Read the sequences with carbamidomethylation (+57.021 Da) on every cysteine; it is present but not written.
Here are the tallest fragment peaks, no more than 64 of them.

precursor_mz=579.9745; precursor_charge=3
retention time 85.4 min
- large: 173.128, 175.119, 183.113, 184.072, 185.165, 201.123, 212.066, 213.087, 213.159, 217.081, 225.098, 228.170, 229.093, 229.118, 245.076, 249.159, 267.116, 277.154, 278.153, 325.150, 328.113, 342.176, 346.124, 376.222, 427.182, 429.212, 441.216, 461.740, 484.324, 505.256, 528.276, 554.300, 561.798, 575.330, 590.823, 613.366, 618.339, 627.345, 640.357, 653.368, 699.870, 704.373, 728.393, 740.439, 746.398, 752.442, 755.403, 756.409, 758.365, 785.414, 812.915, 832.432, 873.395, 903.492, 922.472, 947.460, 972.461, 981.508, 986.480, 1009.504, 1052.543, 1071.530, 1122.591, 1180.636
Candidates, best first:
1. IDETVKANDVVLYMK (very strong, 99%)
PTMs: none; Molecular formula: C77H128N18O25S; Calculated mass: 1736.9019 Da; Precursor mass error: -0.1 ppm; Intensity explained: 40%; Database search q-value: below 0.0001; Residues the ladder does not order: E3-T4, N8-D9, M14-K15
Fragment assignments: 278.153 (y2+); 201.123 (a2+); 441.216 (y3+); 229.118 (b2+); 1052.543 (y9+); 554.300 (y4+); 328.113 (int DET-H2O); 653.368 (y5+); 346.124 (int DET); 590.823 (y10++); 1180.636 (y10+); 812.915 (y14++); 981.508 (y8+); 755.403 (y13++); 746.398 (y13-H2O++); 752.442 (y6+); 429.212 (int KAND); 986.480 (b9+); 376.222 (int VLY); 640.357 (y11++)

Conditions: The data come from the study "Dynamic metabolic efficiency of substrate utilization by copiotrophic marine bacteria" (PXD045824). The study covers Alteromonas macleodii and Ruegeria pomeroyi DSS-3. The peptides result from digestion with trypsin. Run on Orbitrap Fusion.